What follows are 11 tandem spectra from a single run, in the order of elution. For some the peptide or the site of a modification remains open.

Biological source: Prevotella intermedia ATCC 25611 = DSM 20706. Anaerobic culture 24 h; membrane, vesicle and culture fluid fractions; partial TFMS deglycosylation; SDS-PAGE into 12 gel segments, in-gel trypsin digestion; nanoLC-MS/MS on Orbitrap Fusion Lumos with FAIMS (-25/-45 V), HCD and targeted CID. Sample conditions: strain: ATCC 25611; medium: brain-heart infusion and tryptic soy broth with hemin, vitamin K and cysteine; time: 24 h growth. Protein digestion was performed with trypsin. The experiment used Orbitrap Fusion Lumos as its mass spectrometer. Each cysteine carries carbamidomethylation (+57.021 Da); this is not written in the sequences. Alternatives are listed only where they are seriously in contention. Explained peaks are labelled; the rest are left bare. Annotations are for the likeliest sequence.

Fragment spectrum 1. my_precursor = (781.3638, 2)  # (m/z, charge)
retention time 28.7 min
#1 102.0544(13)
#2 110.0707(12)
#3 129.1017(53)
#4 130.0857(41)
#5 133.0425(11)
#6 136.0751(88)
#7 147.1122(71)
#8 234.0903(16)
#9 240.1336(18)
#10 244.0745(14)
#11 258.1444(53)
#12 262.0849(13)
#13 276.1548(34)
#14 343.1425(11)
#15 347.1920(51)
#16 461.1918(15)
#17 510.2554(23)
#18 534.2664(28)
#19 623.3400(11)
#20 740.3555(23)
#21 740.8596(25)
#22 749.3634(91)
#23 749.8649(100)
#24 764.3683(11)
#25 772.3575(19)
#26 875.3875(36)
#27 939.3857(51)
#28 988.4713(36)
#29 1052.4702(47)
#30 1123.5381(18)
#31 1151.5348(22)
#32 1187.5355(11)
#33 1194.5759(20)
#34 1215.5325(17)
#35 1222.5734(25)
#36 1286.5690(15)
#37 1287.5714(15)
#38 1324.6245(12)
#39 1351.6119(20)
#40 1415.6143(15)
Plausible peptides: no peptide assigned

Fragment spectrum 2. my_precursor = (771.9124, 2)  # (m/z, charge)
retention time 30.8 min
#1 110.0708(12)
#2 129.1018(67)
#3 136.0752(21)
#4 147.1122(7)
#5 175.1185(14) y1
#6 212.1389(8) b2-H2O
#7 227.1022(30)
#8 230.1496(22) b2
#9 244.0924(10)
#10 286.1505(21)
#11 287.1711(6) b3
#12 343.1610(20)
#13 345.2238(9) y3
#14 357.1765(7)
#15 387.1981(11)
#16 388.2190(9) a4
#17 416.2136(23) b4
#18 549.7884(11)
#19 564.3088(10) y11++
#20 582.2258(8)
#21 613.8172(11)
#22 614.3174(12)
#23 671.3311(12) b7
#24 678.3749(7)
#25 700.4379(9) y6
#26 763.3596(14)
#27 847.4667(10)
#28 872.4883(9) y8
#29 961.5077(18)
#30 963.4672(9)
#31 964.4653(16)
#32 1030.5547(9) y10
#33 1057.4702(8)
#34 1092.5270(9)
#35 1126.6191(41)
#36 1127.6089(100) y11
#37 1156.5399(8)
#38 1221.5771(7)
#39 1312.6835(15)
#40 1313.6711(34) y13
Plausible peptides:
* TKGEPGTGDIIQ(+0.98)AVR: high, 95%

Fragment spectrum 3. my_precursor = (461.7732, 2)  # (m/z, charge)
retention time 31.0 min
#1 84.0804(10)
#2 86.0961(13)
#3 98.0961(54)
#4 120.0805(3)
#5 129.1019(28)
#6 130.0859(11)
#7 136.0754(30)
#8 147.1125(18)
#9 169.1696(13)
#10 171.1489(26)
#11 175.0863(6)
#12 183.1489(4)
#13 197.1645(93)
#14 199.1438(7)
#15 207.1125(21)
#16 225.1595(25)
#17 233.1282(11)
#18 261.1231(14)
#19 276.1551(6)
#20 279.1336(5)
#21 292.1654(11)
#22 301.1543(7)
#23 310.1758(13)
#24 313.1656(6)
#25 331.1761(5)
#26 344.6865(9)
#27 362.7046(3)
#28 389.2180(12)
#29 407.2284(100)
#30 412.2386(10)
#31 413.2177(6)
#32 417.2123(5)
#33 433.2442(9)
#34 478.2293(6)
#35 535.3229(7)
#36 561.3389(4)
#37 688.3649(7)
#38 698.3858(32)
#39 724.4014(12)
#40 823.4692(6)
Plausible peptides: unidentified

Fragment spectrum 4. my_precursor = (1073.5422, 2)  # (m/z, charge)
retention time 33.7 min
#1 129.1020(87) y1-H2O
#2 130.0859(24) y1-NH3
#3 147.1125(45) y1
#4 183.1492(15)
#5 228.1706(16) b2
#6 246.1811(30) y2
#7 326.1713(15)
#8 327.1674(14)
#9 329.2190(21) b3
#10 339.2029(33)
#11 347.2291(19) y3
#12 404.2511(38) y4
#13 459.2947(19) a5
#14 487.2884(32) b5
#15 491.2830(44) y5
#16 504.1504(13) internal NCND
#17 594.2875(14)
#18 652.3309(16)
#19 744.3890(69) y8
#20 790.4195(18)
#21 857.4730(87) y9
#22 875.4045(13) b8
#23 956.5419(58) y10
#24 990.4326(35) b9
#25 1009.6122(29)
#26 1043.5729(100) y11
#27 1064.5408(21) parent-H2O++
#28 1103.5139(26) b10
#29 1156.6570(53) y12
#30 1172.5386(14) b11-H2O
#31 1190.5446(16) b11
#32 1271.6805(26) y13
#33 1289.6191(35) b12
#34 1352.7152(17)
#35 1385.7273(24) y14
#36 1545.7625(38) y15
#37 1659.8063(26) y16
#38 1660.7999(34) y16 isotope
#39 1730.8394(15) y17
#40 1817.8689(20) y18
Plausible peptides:
* KVTSANCNDLSVIN(-17.03)GVSGTVK: moderate, 70%

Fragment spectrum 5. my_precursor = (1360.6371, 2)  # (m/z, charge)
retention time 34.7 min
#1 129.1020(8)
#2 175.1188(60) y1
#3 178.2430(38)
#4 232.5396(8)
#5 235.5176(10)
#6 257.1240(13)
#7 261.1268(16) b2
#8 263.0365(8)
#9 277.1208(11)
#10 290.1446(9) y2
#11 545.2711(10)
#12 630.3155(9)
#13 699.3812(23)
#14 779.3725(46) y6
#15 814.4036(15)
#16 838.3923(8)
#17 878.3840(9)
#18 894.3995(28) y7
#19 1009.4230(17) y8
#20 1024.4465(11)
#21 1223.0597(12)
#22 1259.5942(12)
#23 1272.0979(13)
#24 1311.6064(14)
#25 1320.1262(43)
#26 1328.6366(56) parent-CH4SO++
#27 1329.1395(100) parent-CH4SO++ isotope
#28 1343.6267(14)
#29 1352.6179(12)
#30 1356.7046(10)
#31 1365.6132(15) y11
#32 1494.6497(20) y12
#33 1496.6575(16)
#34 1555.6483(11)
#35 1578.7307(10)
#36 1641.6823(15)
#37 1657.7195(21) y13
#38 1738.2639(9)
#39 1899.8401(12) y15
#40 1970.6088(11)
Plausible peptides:
* IM(+15.99)LGGSFVNKYENNKDDNIM(+31.99)VDR: low, 40%

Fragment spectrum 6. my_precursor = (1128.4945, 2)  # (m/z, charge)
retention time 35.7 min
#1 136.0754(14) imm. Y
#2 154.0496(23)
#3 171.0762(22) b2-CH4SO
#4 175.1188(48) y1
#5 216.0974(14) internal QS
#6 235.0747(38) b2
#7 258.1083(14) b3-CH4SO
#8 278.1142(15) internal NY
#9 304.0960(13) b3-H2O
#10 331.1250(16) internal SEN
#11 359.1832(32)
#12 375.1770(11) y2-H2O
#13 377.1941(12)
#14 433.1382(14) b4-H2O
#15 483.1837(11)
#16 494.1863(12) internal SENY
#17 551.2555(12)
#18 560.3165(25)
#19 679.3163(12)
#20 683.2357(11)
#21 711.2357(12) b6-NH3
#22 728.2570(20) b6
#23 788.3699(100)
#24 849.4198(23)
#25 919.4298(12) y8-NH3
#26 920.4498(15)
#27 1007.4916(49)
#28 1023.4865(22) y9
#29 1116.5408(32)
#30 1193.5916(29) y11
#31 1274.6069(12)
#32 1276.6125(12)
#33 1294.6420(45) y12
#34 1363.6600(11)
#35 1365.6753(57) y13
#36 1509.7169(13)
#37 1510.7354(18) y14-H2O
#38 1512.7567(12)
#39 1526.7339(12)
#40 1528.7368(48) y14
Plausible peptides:
* SM(+15.99)SENYYATGLSAGIQSSW(+31.99)R: very low, 20%
* SM(+15.99)SENYYATGISAGIQSSW(+31.99)R: very low, 20%

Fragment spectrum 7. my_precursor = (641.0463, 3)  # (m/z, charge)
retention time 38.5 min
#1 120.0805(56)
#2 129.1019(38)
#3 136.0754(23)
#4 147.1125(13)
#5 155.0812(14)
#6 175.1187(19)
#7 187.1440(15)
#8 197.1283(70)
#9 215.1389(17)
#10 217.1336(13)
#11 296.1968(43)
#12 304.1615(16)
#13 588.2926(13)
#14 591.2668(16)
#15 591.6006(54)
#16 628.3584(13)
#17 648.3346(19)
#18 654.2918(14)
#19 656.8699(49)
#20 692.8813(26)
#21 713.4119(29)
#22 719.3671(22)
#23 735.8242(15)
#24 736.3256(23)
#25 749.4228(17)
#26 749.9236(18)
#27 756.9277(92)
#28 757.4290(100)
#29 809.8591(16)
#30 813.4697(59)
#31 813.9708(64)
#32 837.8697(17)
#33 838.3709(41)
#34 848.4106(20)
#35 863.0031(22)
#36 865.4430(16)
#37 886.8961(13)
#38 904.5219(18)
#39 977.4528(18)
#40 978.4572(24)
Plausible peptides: not identified

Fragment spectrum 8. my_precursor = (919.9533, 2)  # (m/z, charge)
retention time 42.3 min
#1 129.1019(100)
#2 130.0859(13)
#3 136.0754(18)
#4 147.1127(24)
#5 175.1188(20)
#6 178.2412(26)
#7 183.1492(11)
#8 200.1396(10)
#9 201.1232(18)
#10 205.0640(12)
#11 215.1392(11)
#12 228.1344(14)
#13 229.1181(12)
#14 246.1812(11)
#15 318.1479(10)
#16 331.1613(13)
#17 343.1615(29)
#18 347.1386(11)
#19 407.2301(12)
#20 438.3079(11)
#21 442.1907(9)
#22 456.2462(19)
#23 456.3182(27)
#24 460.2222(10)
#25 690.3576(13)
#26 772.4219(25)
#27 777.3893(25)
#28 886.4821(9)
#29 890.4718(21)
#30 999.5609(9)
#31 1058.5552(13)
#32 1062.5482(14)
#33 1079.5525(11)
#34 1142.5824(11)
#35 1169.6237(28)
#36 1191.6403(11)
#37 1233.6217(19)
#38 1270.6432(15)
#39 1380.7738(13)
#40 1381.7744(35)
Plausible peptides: no reliable match

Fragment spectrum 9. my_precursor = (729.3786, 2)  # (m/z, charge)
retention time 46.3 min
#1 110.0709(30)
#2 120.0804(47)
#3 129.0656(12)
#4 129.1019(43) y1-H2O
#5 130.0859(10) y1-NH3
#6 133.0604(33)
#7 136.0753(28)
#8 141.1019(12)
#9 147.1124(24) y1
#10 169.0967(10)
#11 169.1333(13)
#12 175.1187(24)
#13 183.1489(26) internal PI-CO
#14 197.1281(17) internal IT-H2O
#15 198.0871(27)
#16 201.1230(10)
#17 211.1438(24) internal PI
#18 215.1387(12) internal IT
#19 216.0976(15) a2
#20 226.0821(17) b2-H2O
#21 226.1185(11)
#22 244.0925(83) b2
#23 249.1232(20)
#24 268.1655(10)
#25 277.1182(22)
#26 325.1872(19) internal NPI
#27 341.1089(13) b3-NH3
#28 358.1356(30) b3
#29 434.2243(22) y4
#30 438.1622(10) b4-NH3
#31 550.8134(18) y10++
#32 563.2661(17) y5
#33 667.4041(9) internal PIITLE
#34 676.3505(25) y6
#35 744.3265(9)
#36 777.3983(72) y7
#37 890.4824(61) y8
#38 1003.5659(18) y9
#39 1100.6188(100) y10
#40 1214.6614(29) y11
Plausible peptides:
* NQ(+0.98)NPIITLETADK: low, 50%
* N(+0.98)QNPIITLETADK: low, 50%

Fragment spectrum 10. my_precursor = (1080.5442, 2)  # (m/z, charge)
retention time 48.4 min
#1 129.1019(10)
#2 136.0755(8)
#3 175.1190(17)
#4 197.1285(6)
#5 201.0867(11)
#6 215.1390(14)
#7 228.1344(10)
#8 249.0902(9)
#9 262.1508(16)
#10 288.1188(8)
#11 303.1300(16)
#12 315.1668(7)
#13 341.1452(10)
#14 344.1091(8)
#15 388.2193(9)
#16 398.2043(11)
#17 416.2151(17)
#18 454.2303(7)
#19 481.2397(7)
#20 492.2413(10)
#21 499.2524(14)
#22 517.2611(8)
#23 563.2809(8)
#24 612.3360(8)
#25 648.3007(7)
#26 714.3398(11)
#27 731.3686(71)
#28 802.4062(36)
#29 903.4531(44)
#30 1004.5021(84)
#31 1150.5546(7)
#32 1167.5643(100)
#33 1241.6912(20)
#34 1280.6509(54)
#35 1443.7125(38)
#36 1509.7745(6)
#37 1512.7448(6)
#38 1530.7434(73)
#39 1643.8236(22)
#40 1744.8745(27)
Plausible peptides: no reliable match

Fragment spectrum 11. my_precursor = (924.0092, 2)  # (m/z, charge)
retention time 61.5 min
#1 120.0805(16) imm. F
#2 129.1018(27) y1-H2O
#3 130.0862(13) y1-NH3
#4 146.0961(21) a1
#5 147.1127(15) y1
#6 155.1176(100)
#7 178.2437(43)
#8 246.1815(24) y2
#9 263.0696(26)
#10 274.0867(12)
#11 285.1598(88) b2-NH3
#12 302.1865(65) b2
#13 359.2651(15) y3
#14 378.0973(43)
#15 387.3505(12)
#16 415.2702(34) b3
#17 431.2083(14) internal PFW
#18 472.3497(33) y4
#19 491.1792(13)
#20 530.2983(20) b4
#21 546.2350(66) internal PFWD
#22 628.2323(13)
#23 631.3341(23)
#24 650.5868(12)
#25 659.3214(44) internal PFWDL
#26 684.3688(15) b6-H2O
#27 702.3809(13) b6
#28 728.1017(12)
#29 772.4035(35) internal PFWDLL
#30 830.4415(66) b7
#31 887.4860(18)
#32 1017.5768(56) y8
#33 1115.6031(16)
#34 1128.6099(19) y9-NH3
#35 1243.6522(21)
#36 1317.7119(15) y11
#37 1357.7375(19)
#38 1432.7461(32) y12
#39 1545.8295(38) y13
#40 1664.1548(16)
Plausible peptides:
* (+26.02)-FKIDTAQPFWDLLVK: high, 90%